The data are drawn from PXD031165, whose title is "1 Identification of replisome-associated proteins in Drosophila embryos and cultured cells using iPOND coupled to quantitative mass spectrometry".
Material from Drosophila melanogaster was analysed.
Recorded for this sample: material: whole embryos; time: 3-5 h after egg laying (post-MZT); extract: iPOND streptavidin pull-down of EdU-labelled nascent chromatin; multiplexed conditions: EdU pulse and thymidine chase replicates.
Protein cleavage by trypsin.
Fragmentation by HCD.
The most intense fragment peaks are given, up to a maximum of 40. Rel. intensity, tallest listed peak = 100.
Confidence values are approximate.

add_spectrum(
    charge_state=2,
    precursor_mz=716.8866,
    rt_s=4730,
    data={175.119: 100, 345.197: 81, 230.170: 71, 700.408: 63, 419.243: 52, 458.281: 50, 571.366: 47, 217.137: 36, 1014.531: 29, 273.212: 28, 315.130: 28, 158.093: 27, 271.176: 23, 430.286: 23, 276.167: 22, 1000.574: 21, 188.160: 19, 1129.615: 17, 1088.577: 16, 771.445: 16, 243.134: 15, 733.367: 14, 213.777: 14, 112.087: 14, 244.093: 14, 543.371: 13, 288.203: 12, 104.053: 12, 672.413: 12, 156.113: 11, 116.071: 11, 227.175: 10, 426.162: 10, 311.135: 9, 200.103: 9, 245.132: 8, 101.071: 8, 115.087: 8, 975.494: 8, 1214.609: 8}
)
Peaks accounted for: 175.119 -> y1 +R, 288.203 -> y2 +I, 419.243 -> y3 +M, 733.367 -> y6 +AQD, 975.494 -> y8 +LE, 1088.577 -> y9 +L, 345.197 -> b1 +[TMT6plex]-D, 458.281 -> b2 +L, 571.366 -> b3 +L, 700.408 -> b4 +E, 771.445 -> b5 +A, 1014.531 -> b7 +QD, 158.093 -> y1-NH3, 271.176 -> y2-NH3, 430.286 -> a2, 543.371 -> a3, 672.413 -> a4, 200.103 -> AQ internal, 217.137 -> MI-CO internal, 227.175 -> LL internal, 243.134 -> LE internal, 244.093 -> QD internal, 245.132 -> MI internal, 315.130 -> AQD internal, 101.071 -> Imm-Q, 104.053 -> Imm-M, 112.087 -> Imm-R-NH3, 230.170 -> intact tag
Ranking:
- [TMT6plex]-DLLEAQDMIR (99%)
Modifications: a TMT 6/10/11-plex tag on the N-terminus
Formula: C58[13C]4H106N15[15N]O20S
Explained intensity: 82%
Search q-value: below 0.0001
Neutral mass: 1431.759 Da